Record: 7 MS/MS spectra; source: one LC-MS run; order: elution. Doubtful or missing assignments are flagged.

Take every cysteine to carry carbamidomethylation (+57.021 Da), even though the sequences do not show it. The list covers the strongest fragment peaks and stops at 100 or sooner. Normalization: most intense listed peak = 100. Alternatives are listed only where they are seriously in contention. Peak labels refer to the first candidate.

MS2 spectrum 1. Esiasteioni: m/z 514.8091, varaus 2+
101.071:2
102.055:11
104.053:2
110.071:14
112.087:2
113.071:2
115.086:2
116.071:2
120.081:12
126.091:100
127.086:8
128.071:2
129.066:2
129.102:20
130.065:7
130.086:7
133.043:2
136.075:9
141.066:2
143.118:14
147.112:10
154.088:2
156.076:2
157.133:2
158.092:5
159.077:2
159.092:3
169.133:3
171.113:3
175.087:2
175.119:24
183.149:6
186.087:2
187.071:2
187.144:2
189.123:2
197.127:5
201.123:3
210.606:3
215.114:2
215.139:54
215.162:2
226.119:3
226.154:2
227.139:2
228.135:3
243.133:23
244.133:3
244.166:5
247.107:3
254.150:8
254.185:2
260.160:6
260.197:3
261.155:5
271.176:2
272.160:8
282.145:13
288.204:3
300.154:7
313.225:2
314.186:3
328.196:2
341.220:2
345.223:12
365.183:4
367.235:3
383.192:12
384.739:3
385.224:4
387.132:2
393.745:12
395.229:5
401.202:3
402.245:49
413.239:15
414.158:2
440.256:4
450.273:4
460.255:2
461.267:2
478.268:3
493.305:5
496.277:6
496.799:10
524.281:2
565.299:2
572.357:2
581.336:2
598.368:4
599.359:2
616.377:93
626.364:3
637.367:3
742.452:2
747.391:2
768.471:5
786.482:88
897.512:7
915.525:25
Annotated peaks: 175.119 -> y1 +R | 288.204 -> y2 +I | 345.223 -> y3 +G | 402.245 -> y4 +G | 616.377 -> y6 +TL | 786.482 -> y7 +K[Acetyl] | 393.745 -> y7²⁺ | 915.525 -> y8 +E | 243.133 -> b2 +LE | 413.239 -> b3 +K[Acetyl] | 314.186 -> b5²⁺ +TL | 158.092 -> y1-NH3 | 271.176 -> y2-NH3 | 328.196 -> y3-NH3 | 598.368 -> y6-H2O | 768.471 -> y7-H2O | 384.739 -> y7-H2O²⁺ | 897.512 -> y8-H2O | 395.229 -> b3-H2O | 496.277 -> b4-H2O | 215.139 -> a2 | 171.113 -> internal LG | 228.135 -> internal LGG | 244.166 -> internal K[Acetyl]T-CO | 254.150 -> internal K[Acetyl]T-H2O | 272.160 -> internal K[Acetyl]T | 282.145 -> internal EK[Acetyl]-H2O | 300.154 -> internal EK[Acetyl] | 341.220 -> internal LGGI | 383.192 -> internal EK[Acetyl]T-H2O | 401.202 -> internal EK[Acetyl]T | 102.055 -> imm E | 112.087 -> imm R-NH3 | 126.091 -> imm K(ac)-NH3 | 143.118 -> imm K(ac)
Candidate: LEK[Acetyl]TLGGIR 95%
Molecular formula: C45H81N13O14
Cleavages seen: 7 of 8
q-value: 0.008

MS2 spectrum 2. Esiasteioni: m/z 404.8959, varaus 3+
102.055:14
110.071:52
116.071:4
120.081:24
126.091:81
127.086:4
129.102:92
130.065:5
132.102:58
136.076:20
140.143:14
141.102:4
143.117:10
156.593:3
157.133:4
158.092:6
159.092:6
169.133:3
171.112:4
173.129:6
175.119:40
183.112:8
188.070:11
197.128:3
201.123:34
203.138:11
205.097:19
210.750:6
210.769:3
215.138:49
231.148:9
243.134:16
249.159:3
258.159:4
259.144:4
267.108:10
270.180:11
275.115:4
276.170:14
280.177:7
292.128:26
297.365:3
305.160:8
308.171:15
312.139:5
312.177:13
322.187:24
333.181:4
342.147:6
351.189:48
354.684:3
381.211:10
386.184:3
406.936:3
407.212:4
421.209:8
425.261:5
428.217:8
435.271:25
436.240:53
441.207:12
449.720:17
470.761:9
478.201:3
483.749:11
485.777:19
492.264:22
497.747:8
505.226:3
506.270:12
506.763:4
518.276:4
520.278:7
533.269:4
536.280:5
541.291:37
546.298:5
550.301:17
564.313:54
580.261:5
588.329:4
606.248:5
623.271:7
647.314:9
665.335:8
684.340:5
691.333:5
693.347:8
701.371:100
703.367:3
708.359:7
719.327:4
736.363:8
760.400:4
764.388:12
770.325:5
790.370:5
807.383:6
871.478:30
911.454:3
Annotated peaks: 175.119 -> y1 +R | 322.187 -> y2 +F | 435.271 -> y3 +I | 564.313 -> y4 +E | 701.371 -> y5 +H | 351.189 -> y5²⁺ | 871.478 -> y6 +K[Acetyl] | 436.240 -> y6²⁺ | 485.777 -> y7²⁺ +V | 550.301 -> y8²⁺ +E | 243.134 -> b2 +LE | 158.092 -> y1-NH3 | 305.160 -> y2-NH3 | 546.298 -> y4-H2O | 684.340 -> y5-NH3 | 541.291 -> y8-H2O²⁺ | 760.400 -> b6-H2O | 215.138 -> a2 | 267.108 -> internal HE | 270.180 -> internal VK[Acetyl] | 280.177 -> internal K[Acetyl]H-CO | 308.171 -> internal K[Acetyl]H | 536.280 -> internal EVK[Acetyl]H | 102.055 -> imm E | 110.071 -> imm H | 120.081 -> imm F | 126.091 -> imm K(ac)-NH3 | 143.117 -> imm K(ac)
Candidate: LEVK[Acetyl]HEIFR 99%
Molecular formula: C56H89N15O15
Cleavages seen: 8 of 8
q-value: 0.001

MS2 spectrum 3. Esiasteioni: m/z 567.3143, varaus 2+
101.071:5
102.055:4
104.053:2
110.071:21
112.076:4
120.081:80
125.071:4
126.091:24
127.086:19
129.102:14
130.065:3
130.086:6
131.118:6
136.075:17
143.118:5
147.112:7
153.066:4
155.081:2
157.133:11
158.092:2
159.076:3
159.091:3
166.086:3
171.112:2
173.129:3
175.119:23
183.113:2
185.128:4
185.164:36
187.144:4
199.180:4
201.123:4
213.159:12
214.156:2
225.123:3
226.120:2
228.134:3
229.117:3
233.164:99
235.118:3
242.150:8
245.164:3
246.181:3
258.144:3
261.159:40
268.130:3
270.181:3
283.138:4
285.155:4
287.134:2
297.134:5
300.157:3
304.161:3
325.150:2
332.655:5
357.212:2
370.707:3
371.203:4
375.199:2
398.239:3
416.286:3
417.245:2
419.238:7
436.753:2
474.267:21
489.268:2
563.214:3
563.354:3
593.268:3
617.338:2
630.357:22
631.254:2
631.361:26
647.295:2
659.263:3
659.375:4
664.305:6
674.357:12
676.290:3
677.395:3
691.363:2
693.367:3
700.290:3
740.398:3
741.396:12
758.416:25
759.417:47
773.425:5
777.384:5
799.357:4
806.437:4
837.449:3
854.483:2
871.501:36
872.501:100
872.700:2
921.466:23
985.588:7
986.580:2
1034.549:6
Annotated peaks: 147.112 -> y1 +K | 246.181 -> y2 +V | 416.286 -> y4 +GI | 563.354 -> y5 +F | 677.395 -> y6 +N | 806.437 -> y7 +E | 921.466 -> y8 +D | 1034.549 -> y9 +L | 213.159 -> b2 +VL | 129.102 -> y1-H2O | 130.086 -> y1-NH3 | 185.164 -> a2 | 102.055 -> imm E | 120.081 -> imm F
Candidate: VLDENFGIVK 98%
Molecular formula: C52H84N12O16
Cleavages seen: 8 of 9
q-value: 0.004

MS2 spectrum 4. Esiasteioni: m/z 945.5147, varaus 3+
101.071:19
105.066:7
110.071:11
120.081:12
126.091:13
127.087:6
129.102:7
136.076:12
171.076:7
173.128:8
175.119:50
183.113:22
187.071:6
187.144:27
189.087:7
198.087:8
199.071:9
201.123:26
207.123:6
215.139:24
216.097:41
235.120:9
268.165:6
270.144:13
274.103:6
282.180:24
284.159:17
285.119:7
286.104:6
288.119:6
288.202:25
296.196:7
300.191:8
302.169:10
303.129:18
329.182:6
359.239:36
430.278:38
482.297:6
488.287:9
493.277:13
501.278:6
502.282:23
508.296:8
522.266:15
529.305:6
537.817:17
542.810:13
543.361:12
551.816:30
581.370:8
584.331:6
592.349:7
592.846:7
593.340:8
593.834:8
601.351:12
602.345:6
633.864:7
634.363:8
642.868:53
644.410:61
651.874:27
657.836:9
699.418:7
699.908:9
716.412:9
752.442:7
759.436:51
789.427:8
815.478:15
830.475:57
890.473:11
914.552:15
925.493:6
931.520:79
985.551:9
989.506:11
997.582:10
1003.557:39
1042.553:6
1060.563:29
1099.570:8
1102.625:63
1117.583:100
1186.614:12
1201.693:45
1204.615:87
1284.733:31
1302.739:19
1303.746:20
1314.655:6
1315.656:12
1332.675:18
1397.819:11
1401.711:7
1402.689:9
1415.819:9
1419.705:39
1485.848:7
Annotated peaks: nothing assigned
Candidate: unknown

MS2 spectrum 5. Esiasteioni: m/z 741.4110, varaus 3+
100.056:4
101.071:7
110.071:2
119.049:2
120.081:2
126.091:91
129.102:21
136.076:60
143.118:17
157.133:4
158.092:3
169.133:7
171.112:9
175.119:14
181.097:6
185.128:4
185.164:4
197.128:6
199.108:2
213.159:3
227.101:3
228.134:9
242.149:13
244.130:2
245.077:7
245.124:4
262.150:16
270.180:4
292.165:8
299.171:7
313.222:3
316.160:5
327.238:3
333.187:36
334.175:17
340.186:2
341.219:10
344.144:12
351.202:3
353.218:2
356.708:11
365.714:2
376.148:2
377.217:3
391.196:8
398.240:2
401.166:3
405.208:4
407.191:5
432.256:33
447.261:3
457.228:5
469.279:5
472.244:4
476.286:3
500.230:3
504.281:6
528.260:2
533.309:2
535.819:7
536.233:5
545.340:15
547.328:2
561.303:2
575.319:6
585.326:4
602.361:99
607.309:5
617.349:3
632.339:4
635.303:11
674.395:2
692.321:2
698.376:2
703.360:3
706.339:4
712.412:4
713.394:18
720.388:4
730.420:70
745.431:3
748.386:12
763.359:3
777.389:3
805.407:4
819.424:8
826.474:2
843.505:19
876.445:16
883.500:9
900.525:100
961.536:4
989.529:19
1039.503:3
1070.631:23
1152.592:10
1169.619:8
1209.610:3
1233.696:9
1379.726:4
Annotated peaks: 175.119 -> y1 +R | 262.150 -> y2 +S | 333.187 -> y3 +A | 432.256 -> y4 +V | 545.340 -> y5 +L | 602.361 -> y6 +G | 730.420 -> y7 +Q | 365.714 -> y7²⁺ | 843.505 -> y8 +L | 900.525 -> y9 +G | 1070.631 -> y10 +K[Acetyl] | 535.819 -> y10²⁺ | 1233.696 -> y11 +Y | 617.349 -> y11²⁺ | 292.165 -> b2 +YK | 407.191 -> b3 +D | 536.233 -> b4 +E | 635.303 -> b5 +V | 748.386 -> b6 +I | 819.424 -> b7 +A | 876.445 -> b8 +G | 989.529 -> b9 +L | 1152.592 -> b10 +Y | 1379.726 -> b12 +K[Acetyl]G | 158.092 -> y1-NH3 | 245.124 -> y2-NH3 | 316.160 -> y3-NH3 | 712.412 -> y7-H2O | 713.394 -> y7-NH3 | 356.708 -> y7-H2O²⁺ | 826.474 -> y8-NH3 | 883.500 -> y9-NH3 | 607.309 -> a5 | 720.388 -> a6 | 961.536 -> a9 | 157.133 -> internal IA-CO | 171.112 -> internal GL | 185.128 -> internal IA | 185.164 -> internal VI-CO | 213.159 -> internal VI | 228.134 -> internal K[Acetyl]G | 242.149 -> internal LQ | 244.130 -> internal KD | 245.077 -> internal DE | 270.180 -> internal GLV | 299.171 -> internal GLQ | 334.175 -> internal YK[Acetyl] | 341.219 -> internal K[Acetyl]GL | 344.144 -> internal DEV | 391.196 -> internal YK[Acetyl]G | 398.240 -> internal QGLV | 447.261 -> internal LYK[Acetyl] | 457.228 -> internal DEVI | 469.279 -> internal K[Acetyl]GLQ | 504.281 -> internal GLYK[Acetyl] | 101.071 -> imm Q | 126.091 -> imm K(ac)-NH3 | 136.076 -> imm Y | 143.118 -> imm K(ac)
Candidate: YKDEVIAGLYK[Acetyl]GLQGLVASR 99%
Molecular formula: C101H164N26O30
Cleavages seen: 18 of 19
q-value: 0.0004

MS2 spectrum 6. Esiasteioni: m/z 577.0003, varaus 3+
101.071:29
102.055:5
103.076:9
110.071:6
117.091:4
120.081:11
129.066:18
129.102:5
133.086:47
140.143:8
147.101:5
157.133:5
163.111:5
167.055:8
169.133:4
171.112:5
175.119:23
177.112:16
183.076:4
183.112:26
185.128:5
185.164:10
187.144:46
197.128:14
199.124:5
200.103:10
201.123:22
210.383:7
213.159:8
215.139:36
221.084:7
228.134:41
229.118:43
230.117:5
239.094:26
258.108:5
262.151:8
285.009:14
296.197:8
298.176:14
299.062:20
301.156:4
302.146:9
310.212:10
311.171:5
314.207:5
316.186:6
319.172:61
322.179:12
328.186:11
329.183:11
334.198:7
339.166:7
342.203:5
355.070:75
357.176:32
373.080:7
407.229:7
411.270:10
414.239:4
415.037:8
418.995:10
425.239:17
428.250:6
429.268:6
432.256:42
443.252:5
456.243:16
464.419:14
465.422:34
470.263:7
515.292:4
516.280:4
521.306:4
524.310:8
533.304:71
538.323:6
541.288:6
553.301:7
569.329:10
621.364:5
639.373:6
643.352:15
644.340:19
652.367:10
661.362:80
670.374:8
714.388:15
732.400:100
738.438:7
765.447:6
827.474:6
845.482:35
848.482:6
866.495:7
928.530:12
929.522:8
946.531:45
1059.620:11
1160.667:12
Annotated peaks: 175.119 -> y1 +R | 262.151 -> y2 +S | 319.172 -> y3 +G | 432.256 -> y4 +L | 533.304 -> y5 +T | 661.362 -> y6 +Q | 732.400 -> y7 +A | 845.482 -> y8 +L | 946.531 -> y9 +T | 1059.620 -> y10 +L | 1160.667 -> y11 +T | 129.066 -> b2 +GA | 228.134 -> b3 +V | 357.176 -> b4 +E | 456.243 -> b5 +V | 569.329 -> b6 +L | 670.374 -> b7 +T | 302.146 -> y3-NH3 | 515.292 -> y5-H2O | 516.280 -> y5-NH3 | 643.352 -> y6-H2O | 644.340 -> y6-NH3 | 322.179 -> y6-H2O²⁺ | 714.388 -> y7-H2O | 827.474 -> y8-H2O | 521.306 -> y10-H2O²⁺ | 339.166 -> b4-H2O | 652.367 -> b7-H2O | 765.447 -> b8-H2O | 866.495 -> b9-H2O | 101.071 -> a2 | 329.183 -> a4 | 428.250 -> a5 | 157.133 -> internal LA-CO | 171.112 -> internal AV | 185.128 -> internal LA | 185.164 -> internal VL-CO | 187.144 -> internal LT-CO | 197.128 -> internal LT-H2O | 200.103 -> internal AQ | 201.123 -> internal VE-CO | 213.159 -> internal VL | 215.139 -> internal LT | 229.118 -> internal VE | 296.197 -> internal VLT-H2O | 298.176 -> internal TLT-H2O | 314.207 -> internal VLT | 316.186 -> internal TLT | 328.186 -> internal VEV | 342.203 -> internal EVL | 429.268 -> internal LTLT | 443.252 -> internal EVLT | 102.055 -> imm E
Candidate: GAVEVLTLTLAQTLGSR 99%
Molecular formula: C75H133N21O25
Cleavages seen: 15 of 16
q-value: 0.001

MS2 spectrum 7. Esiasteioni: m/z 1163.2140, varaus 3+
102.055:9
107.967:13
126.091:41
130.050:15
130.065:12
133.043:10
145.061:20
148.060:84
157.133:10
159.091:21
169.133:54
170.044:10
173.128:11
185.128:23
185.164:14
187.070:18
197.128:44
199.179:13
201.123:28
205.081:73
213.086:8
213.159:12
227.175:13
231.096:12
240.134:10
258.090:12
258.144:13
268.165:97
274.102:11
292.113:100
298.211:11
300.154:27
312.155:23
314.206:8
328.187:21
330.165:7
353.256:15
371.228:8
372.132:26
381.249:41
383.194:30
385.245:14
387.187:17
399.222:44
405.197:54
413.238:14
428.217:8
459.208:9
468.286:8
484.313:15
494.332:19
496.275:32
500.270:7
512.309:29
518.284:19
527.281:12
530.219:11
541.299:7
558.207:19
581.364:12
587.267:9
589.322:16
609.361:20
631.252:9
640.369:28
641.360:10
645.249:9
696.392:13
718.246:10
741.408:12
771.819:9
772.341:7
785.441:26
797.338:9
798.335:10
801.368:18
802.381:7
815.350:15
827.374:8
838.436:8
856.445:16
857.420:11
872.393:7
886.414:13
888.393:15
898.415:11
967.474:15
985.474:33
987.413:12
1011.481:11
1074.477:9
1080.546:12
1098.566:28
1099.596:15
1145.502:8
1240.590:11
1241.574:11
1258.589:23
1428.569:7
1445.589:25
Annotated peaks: 148.060 -> y1 +E | 205.081 -> y2 +G | 292.113 -> y3 +S | 405.197 -> y4 +L | 518.284 -> y5 +L | 589.322 -> y6 +A | 785.441 -> y8 +PV | 213.159 -> b2 +VL | 328.187 -> b3 +D | 399.222 -> b4 +A | 512.309 -> b5 +L | 640.369 -> b6 +Q | 741.408 -> b7 +T | 856.445 -> b8 +D | 985.474 -> b9 +E | 1098.566 -> b10 +L | 1258.589 -> b11 +C | 130.050 -> y1-H2O | 187.070 -> y2-H2O | 274.102 -> y3-H2O | 387.187 -> y4-H2O | 500.270 -> y5-H2O | 838.436 -> b8-H2O | 967.474 -> b9-H2O | 1080.546 -> b10-H2O | 1240.590 -> b11-H2O | 1241.574 -> b11-NH3 | 185.164 -> a2 | 371.228 -> a4 | 484.313 -> a5 | 145.061 -> internal SG | 157.133 -> internal AL-CO | 169.133 -> internal PV-CO | 173.128 -> internal LS-CO | 185.128 -> internal AL | 197.128 -> internal PV | 199.179 -> internal LL-CO | 201.123 -> internal LS | 213.086 -> internal DP | 227.175 -> internal LL | 231.096 -> internal ET | 240.134 -> internal SK[Acetyl]-H2O | 258.090 -> internal CP | 258.144 -> internal SK[Acetyl] | 268.165 -> internal PVA | 298.211 -> internal ALL | 300.154 -> internal LDA | 312.155 -> internal DPV | 314.206 -> internal LLS | 330.165 -> internal TLD | 372.132 -> internal PCN | 381.249 -> internal PVAL | 383.194 -> internal DPVA | 385.245 -> internal ALLS | 413.238 -> internal LDAL | 428.217 -> internal DALQ | 459.208 -> internal TDEL | 494.332 -> internal PVALL | 581.364 -> internal PVALLS | 815.350 -> internal PCNWSK[Acetyl] | 102.055 -> imm E | 126.091 -> imm K(ac)-NH3 | 133.043 -> imm C(cam) | 159.091 -> imm W
Candidate: VLDALQTDELCPCNWSK[Acetyl]GDETLDPVALLSGE 99%
Molecular formula: C149H235N37O55S2
Cleavages seen: 17 of 30
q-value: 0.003

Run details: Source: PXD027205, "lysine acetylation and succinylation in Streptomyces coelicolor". The sample under study is from Streptomyces coelicolor. Experimental condition: strain: M145; material: mycelium cells; medium: TSB with 50 mM glucose; time: log phase, 2 days. The enzyme used for digestion was trypsin. Acquisition details: instrument Q Exactive HF-X, fragmentation HCD.